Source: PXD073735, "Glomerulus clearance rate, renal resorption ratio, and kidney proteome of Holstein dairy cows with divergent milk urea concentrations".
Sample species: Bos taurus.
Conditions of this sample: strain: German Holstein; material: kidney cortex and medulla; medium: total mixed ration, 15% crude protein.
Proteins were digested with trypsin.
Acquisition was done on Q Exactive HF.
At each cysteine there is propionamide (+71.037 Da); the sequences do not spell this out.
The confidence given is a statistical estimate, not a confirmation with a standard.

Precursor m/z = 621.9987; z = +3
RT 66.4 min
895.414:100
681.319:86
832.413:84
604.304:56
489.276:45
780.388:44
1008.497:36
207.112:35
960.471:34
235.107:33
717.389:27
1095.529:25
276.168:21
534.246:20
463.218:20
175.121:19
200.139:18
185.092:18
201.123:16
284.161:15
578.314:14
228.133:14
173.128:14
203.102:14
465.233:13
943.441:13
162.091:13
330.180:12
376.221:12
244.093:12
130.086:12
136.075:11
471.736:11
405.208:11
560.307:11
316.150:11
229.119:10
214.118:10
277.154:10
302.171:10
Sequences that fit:
1. TTVYIVNIQDIDSQVR, 0.99
Theoretical neutral mass: 1862.9738 Da
Precursor error: +0.3 ppm
Share of listed intensity explained: 42%
Protein: Cadherin related family member 2 (CDHR2, A0ABI0NJ88)
Location: 1157-1172
Taxon: Bos taurus
Measured neutral mass: 1862.974 Da
Residues the ladder does not order: V6-I8, S13-V15
Peak identities: imm. Y at 136.075 | y1 at 175.121 | b2-H2O at 185.092 | b2 at 203.102 | b3-H2O at 284.161 | b3 at 302.171 | int IDS at 316.150 | int VYI at 376.221 | b4 at 465.233 | y8-H2O²⁺ at 471.736 | y4 at 489.276 | b5-H2O at 560.307 | b5 at 578.314 | y5 at 604.304 | y6 at 717.389 | y7 at 832.413 | y8-NH3 at 943.441 | y8 at 960.471
Probably mixed in: FSIDVFEETR, charge 2, m/z 621.80; its peaks: b2 at 235.107 | y2 at 276.168 | y3 at 405.208 | b4 at 463.218 | y4 at 534.246 | y5 at 681.319 | y6 at 780.388 | y7 at 895.414 | y8 at 1008.497 | y9 at 1095.529